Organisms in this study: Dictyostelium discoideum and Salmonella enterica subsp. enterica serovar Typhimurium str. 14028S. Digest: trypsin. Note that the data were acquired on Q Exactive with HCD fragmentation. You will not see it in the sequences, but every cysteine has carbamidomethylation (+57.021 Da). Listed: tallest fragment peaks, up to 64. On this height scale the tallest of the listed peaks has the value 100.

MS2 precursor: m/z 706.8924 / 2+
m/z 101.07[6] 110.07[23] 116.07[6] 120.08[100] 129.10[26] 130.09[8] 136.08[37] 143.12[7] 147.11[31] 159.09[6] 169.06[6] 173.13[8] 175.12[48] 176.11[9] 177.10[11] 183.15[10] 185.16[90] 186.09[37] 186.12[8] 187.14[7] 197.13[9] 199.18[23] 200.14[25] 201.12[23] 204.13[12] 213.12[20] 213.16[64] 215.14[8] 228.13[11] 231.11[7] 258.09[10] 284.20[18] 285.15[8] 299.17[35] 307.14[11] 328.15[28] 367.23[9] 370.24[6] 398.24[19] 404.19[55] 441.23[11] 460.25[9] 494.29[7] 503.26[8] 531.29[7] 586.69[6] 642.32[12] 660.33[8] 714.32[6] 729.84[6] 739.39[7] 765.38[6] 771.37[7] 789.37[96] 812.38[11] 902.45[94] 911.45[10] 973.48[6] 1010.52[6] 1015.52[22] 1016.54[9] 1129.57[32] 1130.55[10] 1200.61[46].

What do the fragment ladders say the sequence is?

Precursor m/z = 706.8924, charge = 2+, neutral mass = 1411.770 Da.

y ions in order from the C-terminus, measured from water plus a proton (19.018):
y1 175.12: +156.10 = R
y(n) 460.25: +285.13 = a gap consistent with E + R, or V + W
y(n) 531.29: +71.04 = A
y(n) 660.33: +129.04 = maybe E
y(n) 789.37: +129.04 = E
y(n) 902.45: +113.08 = L/I
y(n) 1129.57: +227.12 = a gap consistent with A + R, or L/I + N, or Q + V
y(n) 1200.61: +71.04 = A
MH+ - last y ion: 212.17 = a gap consistent with L/I + V

Beginning at a proton (1.007), read the b ions from the N-terminus:
b2 213.16: +212.15 = a gap consistent with L/I + V
b3 284.20: +71.04 = A
b4 398.24: +114.04 = N

Between the cleavages of b 398.24 and y 902.45, by the precursor mass: 113.09 = L/I

From these steps alone: {212.15}ANLLE{129.04}A{285.13}R. Leu and Ile weigh the same, so both are written L.

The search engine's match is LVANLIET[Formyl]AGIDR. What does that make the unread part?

212.15: LV, 212.152 by calculation
129.04: T[Formyl], 129.043 by calculation
285.13: GID, 285.132 by calculation
Its calculated mass is 1411.767 Da, and the precursor gives 1411.770.

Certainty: 90%
Annotation:
mz,ion
175.12,y1
185.16,a2
186.09,internal AN
200.14,internal NL-CO
213.16,b2
228.13,internal NL
284.20,b3
285.15,internal VAN
299.17,internal ANL
370.24,a4
398.24,b4
460.25,y4
494.29,b5-NH3
531.29,y5
642.32,y6-H2O
660.33,y6
771.37,y7-H2O
789.37,y7
902.45,y8
1129.57,y10
1200.61,y11